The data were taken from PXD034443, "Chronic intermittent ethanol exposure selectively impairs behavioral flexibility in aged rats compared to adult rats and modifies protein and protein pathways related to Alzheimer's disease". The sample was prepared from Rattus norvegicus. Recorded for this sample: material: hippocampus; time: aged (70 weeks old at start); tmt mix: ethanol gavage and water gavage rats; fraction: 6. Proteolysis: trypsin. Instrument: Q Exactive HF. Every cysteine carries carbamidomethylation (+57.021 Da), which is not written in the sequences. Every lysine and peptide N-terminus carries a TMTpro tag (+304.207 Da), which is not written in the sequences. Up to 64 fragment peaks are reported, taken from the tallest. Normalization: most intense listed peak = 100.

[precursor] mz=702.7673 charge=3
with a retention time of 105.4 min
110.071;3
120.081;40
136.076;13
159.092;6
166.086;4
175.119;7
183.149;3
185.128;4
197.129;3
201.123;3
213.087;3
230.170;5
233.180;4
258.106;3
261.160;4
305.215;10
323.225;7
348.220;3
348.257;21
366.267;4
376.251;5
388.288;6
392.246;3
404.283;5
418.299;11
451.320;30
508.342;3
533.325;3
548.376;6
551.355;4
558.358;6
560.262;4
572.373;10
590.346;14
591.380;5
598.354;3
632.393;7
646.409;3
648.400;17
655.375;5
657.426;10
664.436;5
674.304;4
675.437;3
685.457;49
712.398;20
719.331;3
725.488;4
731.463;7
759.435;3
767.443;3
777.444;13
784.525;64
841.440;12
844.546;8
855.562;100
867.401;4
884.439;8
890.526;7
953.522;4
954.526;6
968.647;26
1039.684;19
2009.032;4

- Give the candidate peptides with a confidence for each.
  {"APVLVALALIEGGM(+15.99)K": "99%"}

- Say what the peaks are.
  AL internal = 185.128, PV internal = 197.129, cleaved tag = 305.215, a1 = 348.257, b1 = 376.251, y1 = 451.320, b3 = 572.373, y3-CH4SO = 591.380, y2 = 598.354, y4-CH4SO = 648.400, y3 = 655.375, b4 = 685.457, y4 = 712.398, y5-CH4SO = 777.444, b5 = 784.525, y5 = 841.440, b6 = 855.562, y6-CH4SO = 890.526, y6 = 954.526, b7 = 968.647, b8 = 1039.684

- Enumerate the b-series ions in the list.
  b1, b3, b4, b5, b6, b7 and b8.

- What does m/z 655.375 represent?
  The ion observed at m/z 655.375 is y3. It represents the last 3 residues (GMK), charge 1+.